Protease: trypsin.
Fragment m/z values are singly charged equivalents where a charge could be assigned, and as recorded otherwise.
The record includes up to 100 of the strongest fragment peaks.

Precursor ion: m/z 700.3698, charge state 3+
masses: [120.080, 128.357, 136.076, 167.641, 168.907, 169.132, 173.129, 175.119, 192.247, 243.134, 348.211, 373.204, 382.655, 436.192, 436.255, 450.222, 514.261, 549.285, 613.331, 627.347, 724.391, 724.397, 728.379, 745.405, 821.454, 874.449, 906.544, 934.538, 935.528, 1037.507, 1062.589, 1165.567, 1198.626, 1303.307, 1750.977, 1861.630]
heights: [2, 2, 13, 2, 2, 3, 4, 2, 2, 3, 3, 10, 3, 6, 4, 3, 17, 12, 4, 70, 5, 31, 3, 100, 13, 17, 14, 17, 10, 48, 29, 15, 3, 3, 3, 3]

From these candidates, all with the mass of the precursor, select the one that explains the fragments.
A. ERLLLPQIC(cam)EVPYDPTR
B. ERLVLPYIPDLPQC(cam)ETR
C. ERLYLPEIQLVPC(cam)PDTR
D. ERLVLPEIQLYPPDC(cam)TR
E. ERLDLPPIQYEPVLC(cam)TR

The answer is E.

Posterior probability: 98%
Labelled peaks:
| m/z | ion |
|---|---|
| 136.076 | immonium Y |
| 175.119 | y1 |
| 373.204 | y6^2 |
| 436.192 | y3 |
| 436.255 | int PPIQ |
| 514.261 | b4 |
| 549.285 | y4 |
| 613.331 | b10^2 |
| 627.347 | b5 |
| 724.397 | b6 |
| 728.379 | y6-NH3 |
| 745.405 | y6 |
| 821.454 | b7 |
| 874.449 | y7 |
| 906.544 | a8 |
| 934.538 | b8 |
| 1037.507 | y8 |
| 1062.589 | b9 |
| 1165.567 | y9 |